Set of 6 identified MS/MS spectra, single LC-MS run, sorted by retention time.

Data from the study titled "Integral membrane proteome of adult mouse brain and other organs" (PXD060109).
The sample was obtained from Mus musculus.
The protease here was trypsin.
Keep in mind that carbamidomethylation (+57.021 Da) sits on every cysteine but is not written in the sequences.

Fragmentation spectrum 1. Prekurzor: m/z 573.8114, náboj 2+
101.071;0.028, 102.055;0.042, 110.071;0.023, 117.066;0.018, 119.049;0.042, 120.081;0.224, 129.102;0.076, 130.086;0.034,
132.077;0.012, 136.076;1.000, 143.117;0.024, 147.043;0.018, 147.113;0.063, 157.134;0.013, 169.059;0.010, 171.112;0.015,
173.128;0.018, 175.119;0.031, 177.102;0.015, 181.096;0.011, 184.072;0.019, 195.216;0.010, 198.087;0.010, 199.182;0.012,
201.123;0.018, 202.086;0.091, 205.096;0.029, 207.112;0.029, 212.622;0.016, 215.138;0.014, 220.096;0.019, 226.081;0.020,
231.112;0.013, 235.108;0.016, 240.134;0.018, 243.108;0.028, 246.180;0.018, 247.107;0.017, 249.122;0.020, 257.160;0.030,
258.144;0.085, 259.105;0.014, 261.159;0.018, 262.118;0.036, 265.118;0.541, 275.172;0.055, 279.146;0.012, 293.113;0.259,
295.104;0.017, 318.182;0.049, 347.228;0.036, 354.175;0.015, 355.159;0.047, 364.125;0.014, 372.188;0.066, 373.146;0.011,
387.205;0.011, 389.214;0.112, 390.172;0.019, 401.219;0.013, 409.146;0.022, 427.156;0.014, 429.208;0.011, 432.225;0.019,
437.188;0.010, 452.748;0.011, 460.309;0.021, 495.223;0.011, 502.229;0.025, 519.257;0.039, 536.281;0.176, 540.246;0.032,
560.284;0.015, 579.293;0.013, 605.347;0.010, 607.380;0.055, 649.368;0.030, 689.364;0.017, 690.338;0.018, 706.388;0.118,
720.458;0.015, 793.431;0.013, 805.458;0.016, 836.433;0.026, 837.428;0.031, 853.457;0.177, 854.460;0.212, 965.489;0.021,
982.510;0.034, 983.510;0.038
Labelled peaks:
| m/z | ion |
|---|---|
| 147.113 | y1 +K |
| 246.180 | y2 +V |
| 347.228 | y3 +T |
| 460.309 | y4 +I |
| 607.380 | y5 +F |
| 720.458 | y6 +I |
| 169.059 | b2 +[Gln->pyro-Glu]-QG |
| 226.081 | b3 +G |
| 427.156 | b5 +SN |
| 540.246 | b6 +I |
| 129.102 | y1-H2O |
| 130.086 | y1-NH3 |
| 295.104 | b4-H2O |
| 409.146 | b5-H2O |
| 982.510 | b10-H2O |
| 198.087 | a3 |
| 101.071 | immonium Q |
| 120.081 | immonium F |
| 983.510 | b10-H2O iso1 |
Putative peptide: [Gln->pyro-Glu]-QGGSNIFITVK [90%]
Modified residues: cyclisation to pyroglutamate on the N-terminus
Chemical formula: C52H83N13O16
Likely interfering peptide: YEFGIFNQK/2 at m/z 573.29, with y2 275.172, b2 293.113, y3 389.214, y4 536.281, y5 649.368, y6 706.388, y7 853.457

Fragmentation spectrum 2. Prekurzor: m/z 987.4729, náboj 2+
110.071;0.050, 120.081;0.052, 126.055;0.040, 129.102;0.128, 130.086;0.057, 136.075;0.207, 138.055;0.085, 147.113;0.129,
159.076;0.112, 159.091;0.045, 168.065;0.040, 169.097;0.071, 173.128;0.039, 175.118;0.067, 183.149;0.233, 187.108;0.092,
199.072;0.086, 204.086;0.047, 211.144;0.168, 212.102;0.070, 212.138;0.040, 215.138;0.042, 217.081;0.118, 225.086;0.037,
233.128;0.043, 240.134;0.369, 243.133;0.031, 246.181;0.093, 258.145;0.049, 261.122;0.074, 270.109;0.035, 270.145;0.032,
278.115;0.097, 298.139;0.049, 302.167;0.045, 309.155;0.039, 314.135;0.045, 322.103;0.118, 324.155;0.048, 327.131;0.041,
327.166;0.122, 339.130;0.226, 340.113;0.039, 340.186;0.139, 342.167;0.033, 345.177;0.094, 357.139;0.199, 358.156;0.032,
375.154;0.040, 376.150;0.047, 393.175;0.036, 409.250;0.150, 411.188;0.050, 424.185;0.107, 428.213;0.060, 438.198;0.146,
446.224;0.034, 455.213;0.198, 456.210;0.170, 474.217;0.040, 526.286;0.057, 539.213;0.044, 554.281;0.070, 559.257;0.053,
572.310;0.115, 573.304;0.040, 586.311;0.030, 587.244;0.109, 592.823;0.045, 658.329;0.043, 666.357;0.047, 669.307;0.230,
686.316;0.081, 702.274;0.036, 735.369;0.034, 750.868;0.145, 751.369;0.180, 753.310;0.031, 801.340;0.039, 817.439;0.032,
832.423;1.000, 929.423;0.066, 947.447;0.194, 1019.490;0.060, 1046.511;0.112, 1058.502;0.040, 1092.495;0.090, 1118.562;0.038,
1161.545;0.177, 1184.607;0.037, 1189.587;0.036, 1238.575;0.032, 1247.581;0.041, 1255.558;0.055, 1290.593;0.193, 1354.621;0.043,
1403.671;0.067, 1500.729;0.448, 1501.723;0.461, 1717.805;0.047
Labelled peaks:
| m/z | ion |
|---|---|
| 147.113 | y1 +K |
| 246.181 | y2 +V |
| 409.250 | y3 +Y |
| 572.310 | y4 +Y |
| 735.369 | y5 +Y |
| 832.423 | y6 +P |
| 947.447 | y7 +D |
| 1046.511 | y8 +V |
| 1161.545 | y9 +D |
| 1290.593 | y10 +E |
| 1403.671 | y11 +L |
| 1500.729 | y12 +P |
| 750.868 | y12^2 |
| 159.076 | b2 +GT |
| 258.145 | b3 +V |
| 345.177 | b4 +S |
| 474.217 | b5 +E |
| 129.102 | y1-H2O |
| 130.086 | y1-NH3 |
| 240.134 | b3-H2O |
| 327.166 | b4-H2O |
| 456.210 | b5-H2O |
| 446.224 | a5 |
| 169.097 | int. VS-H2O |
| 183.149 | int. PL-CO |
| 187.108 | int. VS |
| 199.072 | int. SE-H2O |
| 211.144 | int. PL |
| 215.138 | int. LE-CO |
| 217.081 | int. SE |
| 233.128 | int. PY-CO |
| 243.133 | int. LE |
| 261.122 | int. PY |
| 314.135 | int. SEP |
| 327.131 | int. YY |
| 340.186 | int. EPL |
| 376.150 | int. DPY |
| 424.185 | int. PYY |
| 455.213 | int. PLED |
| 539.213 | int. DPYY |
| 554.281 | int. PLEDV |
| 669.307 | int. PLEDVD |
| 686.316 | int. PYYYV |
| 136.075 | immonium Y |
| 751.369 | y12^2 iso1 |
| 1501.723 | y12 iso1 |
Putative peptide: GTVSEPLEDVDPYYYVK [99%]
Modified residues: none
Chemical formula: C91H132N18O31

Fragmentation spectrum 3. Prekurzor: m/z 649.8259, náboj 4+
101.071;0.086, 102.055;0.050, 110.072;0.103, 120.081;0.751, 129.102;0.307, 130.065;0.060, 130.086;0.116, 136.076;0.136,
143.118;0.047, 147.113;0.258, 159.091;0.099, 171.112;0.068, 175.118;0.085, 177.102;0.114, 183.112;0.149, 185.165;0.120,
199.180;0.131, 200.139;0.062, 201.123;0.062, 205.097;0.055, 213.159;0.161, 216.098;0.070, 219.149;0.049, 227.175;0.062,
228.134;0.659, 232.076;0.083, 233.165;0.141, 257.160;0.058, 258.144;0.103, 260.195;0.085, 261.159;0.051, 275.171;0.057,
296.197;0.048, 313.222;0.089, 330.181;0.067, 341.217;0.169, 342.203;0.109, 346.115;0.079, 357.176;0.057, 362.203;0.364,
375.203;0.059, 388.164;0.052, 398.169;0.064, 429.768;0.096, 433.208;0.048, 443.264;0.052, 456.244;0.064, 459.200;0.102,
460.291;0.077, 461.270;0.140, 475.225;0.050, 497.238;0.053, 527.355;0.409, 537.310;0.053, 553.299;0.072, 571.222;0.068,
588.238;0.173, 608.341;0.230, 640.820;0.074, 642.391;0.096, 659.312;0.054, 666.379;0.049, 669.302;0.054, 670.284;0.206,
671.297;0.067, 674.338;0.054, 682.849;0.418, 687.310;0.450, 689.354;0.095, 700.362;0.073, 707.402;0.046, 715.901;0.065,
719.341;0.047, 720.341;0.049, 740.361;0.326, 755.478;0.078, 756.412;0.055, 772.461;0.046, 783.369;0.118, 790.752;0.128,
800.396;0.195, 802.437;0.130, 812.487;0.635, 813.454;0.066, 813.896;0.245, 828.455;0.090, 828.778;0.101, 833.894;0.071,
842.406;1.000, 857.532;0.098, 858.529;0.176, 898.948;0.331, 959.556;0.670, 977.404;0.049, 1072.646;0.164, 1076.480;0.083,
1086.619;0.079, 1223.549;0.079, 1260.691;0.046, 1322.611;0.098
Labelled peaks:
| m/z | ion |
|---|---|
| 147.113 | y1 +K |
| 275.171 | y2 +Q |
| 362.203 | y3 +S |
| 461.270 | y4 +V |
| 608.341 | y5 +F |
| 707.402 | y6 +V |
| 682.849 | y12^2 |
| 740.361 | y13^2 +D |
| 813.896 | y14^2 +F |
| 842.406 | y15^2 +G |
| 898.948 | y16^2 +L |
| 232.076 | b2 +AC |
| 346.115 | b3 +N |
| 459.200 | b4 +L |
| 588.238 | b5 +E |
| 687.310 | b6 +V |
| 800.396 | b7 +I |
| 129.102 | y1-H2O |
| 130.086 | y1-NH3 |
| 257.160 | y2-H2O |
| 258.144 | y2-NH3 |
| 443.264 | y4-H2O |
| 674.338 | y12-NH3^2 |
| 833.894 | y15-NH3^2 |
| 571.222 | b5-NH3 |
| 669.302 | b6-H2O |
| 670.284 | b6-NH3 |
| 783.369 | b7-NH3 |
| 659.312 | a6 |
| 143.118 | int. LG-CO |
| 171.112 | int. LG |
| 177.102 | int. GF-CO |
| 185.165 | int. VI-CO |
| 199.180 | int. IL-CO |
| 205.097 | int. GF |
| 213.159 | int. VI |
| 216.098 | int. SQ |
| 227.175 | int. IL |
| 342.203 | int. LEV |
| 357.176 | int. NLE |
| 388.164 | int. CNL |
| 433.208 | int. LGFD |
| 456.244 | int. NLEV |
| 101.071 | immonium Q |
| 102.055 | immonium E |
| 120.081 | immonium F |
Putative peptide: ACNLEVILGFDGSRDQNVFVSQK [99%]
Modified residues: only the fixed ones
Chemical formula: C112H178N32O37S
Likely interfering peptide: GAVLFGLDPAVIK/2 at m/z 650.39, with b3 228.134, y2 260.195, b4 341.217, y5 527.355, y8 812.487, y9 959.556

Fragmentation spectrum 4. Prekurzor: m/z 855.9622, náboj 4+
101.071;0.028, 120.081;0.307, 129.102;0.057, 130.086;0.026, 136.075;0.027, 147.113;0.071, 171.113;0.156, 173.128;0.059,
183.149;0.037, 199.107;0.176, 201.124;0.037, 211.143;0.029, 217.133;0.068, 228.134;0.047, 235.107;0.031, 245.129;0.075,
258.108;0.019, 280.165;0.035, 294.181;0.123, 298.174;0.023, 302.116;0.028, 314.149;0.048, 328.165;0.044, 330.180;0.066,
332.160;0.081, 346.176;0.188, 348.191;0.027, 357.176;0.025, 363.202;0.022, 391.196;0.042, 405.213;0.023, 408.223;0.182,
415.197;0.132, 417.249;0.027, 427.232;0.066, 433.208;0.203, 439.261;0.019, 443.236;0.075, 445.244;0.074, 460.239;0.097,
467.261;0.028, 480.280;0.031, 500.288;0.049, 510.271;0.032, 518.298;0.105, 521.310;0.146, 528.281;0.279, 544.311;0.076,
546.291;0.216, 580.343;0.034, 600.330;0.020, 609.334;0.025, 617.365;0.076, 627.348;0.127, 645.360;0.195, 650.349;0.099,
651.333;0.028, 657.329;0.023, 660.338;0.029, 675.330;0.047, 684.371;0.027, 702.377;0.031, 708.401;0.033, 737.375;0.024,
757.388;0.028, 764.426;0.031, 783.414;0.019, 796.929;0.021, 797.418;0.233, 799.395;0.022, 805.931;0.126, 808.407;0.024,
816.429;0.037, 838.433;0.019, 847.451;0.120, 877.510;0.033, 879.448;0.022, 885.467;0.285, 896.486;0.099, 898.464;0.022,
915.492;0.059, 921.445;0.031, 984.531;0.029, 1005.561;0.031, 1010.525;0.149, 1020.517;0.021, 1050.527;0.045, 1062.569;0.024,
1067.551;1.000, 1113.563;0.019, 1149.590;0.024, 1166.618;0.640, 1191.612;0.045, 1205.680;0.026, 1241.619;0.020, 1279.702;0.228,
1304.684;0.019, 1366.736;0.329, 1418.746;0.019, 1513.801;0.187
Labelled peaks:
| m/z | ion |
|---|---|
| 147.113 | y1 +K |
| 460.239 | y4 +PES |
| 675.330 | y6 +SQ |
| 885.467 | y8 +PL |
| 443.236 | y8^2 |
| 984.531 | y9 +V |
| 1113.563 | y10 +E |
| 1241.619 | y11 +Q |
| 805.931 | y30^4 |
| 201.124 | b2 +SL |
| 298.174 | b3 +P |
| 1205.680 | b11 |
| 129.102 | y1-H2O |
| 130.086 | y1-NH3 |
| 657.329 | y6-H2O |
| 280.165 | b3-H2O |
| 480.280 | b5-H2O |
| 173.128 | a2 |
| 101.071 | immonium Q |
| 136.075 | immonium Y |
Putative peptide: SLPSLPQQLIQPLTTYVSGGVQEVPLSQPESK [90%]
Modified residues: none
Chemical formula: C153H250N38O50
Likely interfering peptide: TPFSLVGNVFELNFK/2 at m/z 856.46, with b2 199.107, y2 294.181, b3 346.176, y3 408.223, b4 433.208, y4 521.310, b5 546.291, b6 645.360, y5 650.349, b7 702.377, y6 797.418, y7 896.486, b9 915.492, y8 1010.525, y9 1067.551, y10 1166.618, y11 1279.702, b12 1304.684, y12 1366.736, y13 1513.801

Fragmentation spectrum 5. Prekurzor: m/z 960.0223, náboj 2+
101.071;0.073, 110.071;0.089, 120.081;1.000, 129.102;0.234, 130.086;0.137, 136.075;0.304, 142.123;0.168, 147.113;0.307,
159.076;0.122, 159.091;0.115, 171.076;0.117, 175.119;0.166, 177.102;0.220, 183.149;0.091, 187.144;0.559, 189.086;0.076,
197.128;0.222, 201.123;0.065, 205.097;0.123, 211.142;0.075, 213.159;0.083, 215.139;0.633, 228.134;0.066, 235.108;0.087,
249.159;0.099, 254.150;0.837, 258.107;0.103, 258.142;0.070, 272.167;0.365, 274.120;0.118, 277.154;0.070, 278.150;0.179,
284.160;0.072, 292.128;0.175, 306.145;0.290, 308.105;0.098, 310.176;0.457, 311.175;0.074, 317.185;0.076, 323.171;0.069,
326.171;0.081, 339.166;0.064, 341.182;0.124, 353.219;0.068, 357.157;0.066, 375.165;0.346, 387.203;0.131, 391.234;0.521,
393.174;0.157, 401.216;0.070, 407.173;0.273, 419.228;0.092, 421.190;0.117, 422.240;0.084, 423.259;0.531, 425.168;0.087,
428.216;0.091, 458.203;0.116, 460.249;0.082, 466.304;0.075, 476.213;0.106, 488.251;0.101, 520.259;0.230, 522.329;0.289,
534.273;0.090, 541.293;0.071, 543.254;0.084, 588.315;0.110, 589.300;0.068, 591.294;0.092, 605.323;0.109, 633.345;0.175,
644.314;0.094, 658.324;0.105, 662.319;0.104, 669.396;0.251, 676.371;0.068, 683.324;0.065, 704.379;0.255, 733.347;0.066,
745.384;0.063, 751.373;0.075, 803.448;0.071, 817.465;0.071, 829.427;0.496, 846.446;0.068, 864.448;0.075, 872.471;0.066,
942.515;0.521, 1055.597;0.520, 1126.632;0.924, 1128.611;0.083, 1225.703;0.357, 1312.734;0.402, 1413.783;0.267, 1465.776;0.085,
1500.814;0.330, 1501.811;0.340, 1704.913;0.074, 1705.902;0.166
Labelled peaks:
| m/z | ion |
|---|---|
| 147.113 | y1 +K |
| 310.176 | y2 +Y |
| 423.259 | y3 +L |
| 522.329 | y4 +V |
| 669.396 | y5 +F |
| 829.427 | y6 +C |
| 942.515 | y7 +L |
| 1055.597 | y8 +L |
| 1126.632 | y9 +A |
| 1225.703 | y10 +V |
| 1312.734 | y11 +S |
| 1413.783 | y12 +T |
| 1500.814 | y13 +S |
| 1704.913 | y15 +GF |
| 215.139 | b2 +IT |
| 419.228 | b4 +GF |
| 864.448 | b9 |
| 129.102 | y1-H2O |
| 130.086 | y1-NH3 |
| 197.128 | b2-H2O |
| 254.150 | b3-H2O |
| 401.216 | b4-H2O |
| 488.251 | b5-H2O |
| 589.300 | b6-H2O |
| 187.144 | a2 |
| 391.234 | a4 |
| 159.076 | int. TG |
| 171.076 | int. ST-H2O |
| 177.102 | int. GF-CO |
| 189.086 | int. ST |
| 205.097 | int. GF |
| 213.159 | int. VL |
| 235.108 | int. FS |
| 249.159 | int. LY-CO |
| 274.120 | int. LC |
| 277.154 | int. LY |
| 292.128 | int. GFS |
| 306.145 | int. TGF |
| 308.105 | int. CF |
| 387.203 | int. LLC |
| 393.174 | int. TGFS |
| 407.173 | int. CFV |
| 421.190 | int. LCF |
| 520.259 | int. LCFV |
| 534.273 | int. LLCF |
| 120.081 | immonium F |
| 136.075 | immonium Y |
| 1501.811 | y13 iso1 |
Putative peptide: ITGFSTSVALLCFVLYK [99%]
Modified residues: only the fixed ones
Chemical formula: C91H143N19O24S

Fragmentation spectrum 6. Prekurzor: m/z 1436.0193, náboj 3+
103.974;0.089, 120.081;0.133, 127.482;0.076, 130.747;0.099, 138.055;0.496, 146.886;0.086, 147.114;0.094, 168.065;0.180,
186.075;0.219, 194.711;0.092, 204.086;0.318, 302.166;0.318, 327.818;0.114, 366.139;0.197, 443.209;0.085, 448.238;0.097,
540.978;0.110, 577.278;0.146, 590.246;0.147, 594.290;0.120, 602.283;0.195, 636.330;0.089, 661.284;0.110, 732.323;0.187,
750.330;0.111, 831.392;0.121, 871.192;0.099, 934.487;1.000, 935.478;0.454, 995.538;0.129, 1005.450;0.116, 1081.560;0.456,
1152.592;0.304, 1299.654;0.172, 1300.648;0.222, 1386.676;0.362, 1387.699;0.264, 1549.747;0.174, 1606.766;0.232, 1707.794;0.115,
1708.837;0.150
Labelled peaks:
| m/z | ion |
|---|---|
| 147.114 | y1 +K |
| 448.238 | y4 +DSV |
| 577.278 | y5 +E |
| 934.487 | y8 +PFL |
| 1081.560 | y9 +F |
| 1152.592 | y10 +A |
| 1299.654 | y11 +F |
| 1386.676 | y12 +S |
| 1549.747 | y13 +Y |
| 1606.766 | y14 +G |
| 1707.794 | y15 +T |
| 750.330 | b7 |
| 590.246 | b5-H2O |
| 661.284 | b6-H2O |
| 732.323 | b7-H2O |
| 831.392 | b8-H2O |
| 602.283 | int. PFLED |
| 120.081 | immonium F |
| 1300.648 | y11 iso1 |
Putative peptide: EFTETAAVFEDGSREDGIDVVIFATGYSFAFPFLEDSVK [90%]
Modified residues: none
Chemical formula: C198H285N43O65